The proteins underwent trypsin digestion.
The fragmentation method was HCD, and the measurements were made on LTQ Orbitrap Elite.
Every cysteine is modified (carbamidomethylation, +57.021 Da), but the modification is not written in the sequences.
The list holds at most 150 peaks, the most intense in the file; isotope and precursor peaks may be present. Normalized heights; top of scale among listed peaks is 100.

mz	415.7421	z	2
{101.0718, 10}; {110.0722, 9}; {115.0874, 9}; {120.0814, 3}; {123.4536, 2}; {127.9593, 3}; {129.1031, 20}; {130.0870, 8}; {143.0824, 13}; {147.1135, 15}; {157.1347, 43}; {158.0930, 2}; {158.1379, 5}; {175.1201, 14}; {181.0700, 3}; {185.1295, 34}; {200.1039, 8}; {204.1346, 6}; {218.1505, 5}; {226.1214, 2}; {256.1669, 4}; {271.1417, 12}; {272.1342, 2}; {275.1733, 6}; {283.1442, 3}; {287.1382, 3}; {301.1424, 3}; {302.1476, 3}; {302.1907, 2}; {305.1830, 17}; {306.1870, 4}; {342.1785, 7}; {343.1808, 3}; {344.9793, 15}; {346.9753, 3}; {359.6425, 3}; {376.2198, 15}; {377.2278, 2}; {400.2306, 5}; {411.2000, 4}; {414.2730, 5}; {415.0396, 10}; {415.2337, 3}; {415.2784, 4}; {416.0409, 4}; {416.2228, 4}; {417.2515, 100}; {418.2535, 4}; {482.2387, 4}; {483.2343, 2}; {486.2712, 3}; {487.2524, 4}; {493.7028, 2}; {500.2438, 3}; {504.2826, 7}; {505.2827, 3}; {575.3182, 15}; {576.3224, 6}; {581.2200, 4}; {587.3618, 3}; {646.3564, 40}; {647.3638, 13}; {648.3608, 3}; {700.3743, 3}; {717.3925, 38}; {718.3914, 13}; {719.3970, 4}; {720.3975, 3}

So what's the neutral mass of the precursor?
With 1.00728 as the proton mass, (m/z − 1.00728) × 2 = 829.470 Da.

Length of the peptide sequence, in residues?
Peptide length = 9 residues.

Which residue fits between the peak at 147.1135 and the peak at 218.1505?
The match is alanine (A): gap 71.0370, residue mass 71.0371.

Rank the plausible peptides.
IAAAQASAK
Certainty: secure, 99%

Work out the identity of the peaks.
imm. Q = 101.07, int(AA-28) = 115.09, y1-18 = 129.10, y1-17 = 130.09, int(AA) = 143.08, y1 = 147.11, a2 = 157.13, a2 M+1 = 158.14, b2 = 185.13, int(AQ) = 200.10, y2 = 218.15, b3 = 256.17, int(AAQ) = 271.14, int(QAS) = 287.14, y3 = 305.18, y3 M+1 = 306.19, int(AAAQ) = 342.18, int(AAAQ) M+1 = 343.18, y4 = 376.22, y5-18 = 486.27, y5-17 = 487.25, y5 = 504.28, y5 M+1 = 505.28, y6 = 575.32, y6 M+1 = 576.32, y7 = 646.36, y7 M+1 = 647.36, y8 = 717.39, y8 M+1 = 718.39, y8 M+2 = 719.40, y8 M+3 = 720.40

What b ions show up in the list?
b2 and b3.

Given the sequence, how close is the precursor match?
Error +4.7 ppm vs. calculated m/z 415.7402.

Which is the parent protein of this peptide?
K Homology domain-containing protein (CAALFM_C111860WA, A0A1D8PF90), residues 391 to 399.

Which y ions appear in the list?
y1, y2, y3, y4, y5, y6, y7 and y8.